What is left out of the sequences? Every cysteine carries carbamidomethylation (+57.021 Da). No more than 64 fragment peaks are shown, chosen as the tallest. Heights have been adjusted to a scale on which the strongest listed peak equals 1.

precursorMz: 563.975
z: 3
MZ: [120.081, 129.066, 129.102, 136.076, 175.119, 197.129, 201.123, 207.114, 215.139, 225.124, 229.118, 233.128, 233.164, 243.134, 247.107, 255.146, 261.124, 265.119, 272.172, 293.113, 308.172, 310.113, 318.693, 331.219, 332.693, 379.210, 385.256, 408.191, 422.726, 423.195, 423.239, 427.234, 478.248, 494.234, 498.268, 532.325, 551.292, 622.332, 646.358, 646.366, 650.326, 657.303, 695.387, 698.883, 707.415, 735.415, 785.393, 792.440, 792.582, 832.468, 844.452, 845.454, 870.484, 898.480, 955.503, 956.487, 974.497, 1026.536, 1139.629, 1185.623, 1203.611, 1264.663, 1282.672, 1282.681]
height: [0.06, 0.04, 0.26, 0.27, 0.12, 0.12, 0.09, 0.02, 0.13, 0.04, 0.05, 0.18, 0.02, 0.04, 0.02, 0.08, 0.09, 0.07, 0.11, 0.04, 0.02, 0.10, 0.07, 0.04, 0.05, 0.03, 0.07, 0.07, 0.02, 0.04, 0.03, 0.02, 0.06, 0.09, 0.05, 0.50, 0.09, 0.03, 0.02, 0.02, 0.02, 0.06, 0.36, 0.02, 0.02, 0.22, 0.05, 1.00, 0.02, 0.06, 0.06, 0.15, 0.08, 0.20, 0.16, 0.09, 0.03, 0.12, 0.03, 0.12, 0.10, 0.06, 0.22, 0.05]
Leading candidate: LKDGHLAYPYFIPR [near certain, 98%]
Elemental formula: C82H120N20O19; Theoretical neutral mass: 1688.9039 Da; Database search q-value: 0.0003; Observed mass: 1688.903 Da
Peak labels: {"immonium F": 120.081, "immonium Y": 136.076, "y1": 175.119, "internal YP-CO": 233.128, "y2-NH3": 255.146, "internal YP": 261.124, "y2": 272.172, "internal GHL": 308.172, "internal DGH": 310.113, "b6^2+": 332.693, "internal GHLA": 379.210, "y3": 385.256, "internal PYF": 408.191, "b9^2+": 498.268, "y4": 532.325, "b5": 551.292, "b6-H2O": 646.366, "y5": 695.387, "a7": 707.415, "b7": 735.415, "y6": 792.440, "p^2+": 845.454, "a8": 870.484, "b8": 898.480, "y7": 955.503, "y8": 1026.536, "y9": 1139.629}

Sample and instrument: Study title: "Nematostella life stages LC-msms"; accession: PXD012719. Material from Nematostella vectensis was analysed. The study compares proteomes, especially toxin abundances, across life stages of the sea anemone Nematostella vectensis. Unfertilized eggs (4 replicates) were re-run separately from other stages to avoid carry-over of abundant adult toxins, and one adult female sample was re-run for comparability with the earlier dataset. The peptides come from proteins digested with trypsin. Tandem mass spectra were obtained on Q Exactive. Fragments with a clear isotope pattern were recalculated as singly charged ions.